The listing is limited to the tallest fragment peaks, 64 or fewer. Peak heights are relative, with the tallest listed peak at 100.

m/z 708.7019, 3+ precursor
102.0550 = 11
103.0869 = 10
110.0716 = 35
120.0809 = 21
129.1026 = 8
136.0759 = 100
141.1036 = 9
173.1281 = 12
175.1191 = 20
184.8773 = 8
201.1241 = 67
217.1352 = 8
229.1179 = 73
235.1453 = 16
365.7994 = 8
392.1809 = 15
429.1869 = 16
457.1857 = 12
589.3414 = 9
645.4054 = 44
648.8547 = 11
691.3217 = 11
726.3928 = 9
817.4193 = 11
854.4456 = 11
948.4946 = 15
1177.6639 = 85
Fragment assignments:
- 175.1191: y1+ +R
- 726.3928: y5+
- 854.4456: y6+ +Q
- 1177.6639: y9+ +PLI
- 589.3414: y9++
- 817.4193: y13++
- 948.4946: y15++ +YV
- 229.1179: b2+ +VE
- 392.1809: b3+ +Y
- 201.1241: a2+
- 457.1857: internal-FGDH
- 102.0550: imm(E)
- 110.0716: imm(H)
- 120.0809: imm(F)
- 136.0759: imm(Y)
Plausible peptides: {"VEYVFGDHPLIQFQYIR": "90%"}
Modifications: none
Chemical formula: C102H146N24O26
Theoretical neutral mass: 2123.0840 Da
Error: -0.1 ppm
Explained intensity: 75%
From protein: Phosphatidylinositol 4,5-bisphosphate 3-kinase catalytic subunit beta isoform (PIK3CB, P42338)
Protein positions: 254-270
Protein's organism: Homo sapiens
Observed mass: 2123.084 Da

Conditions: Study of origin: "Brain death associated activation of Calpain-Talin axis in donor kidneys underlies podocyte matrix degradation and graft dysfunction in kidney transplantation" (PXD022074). The sample is from Homo sapiens. Experimental condition: run type: fraction series; material: kidney cortex biopsy, pooled; fraction: gel slice 07. The peptides come from proteins digested with trypsin. Source instrument: Q Exactive HF.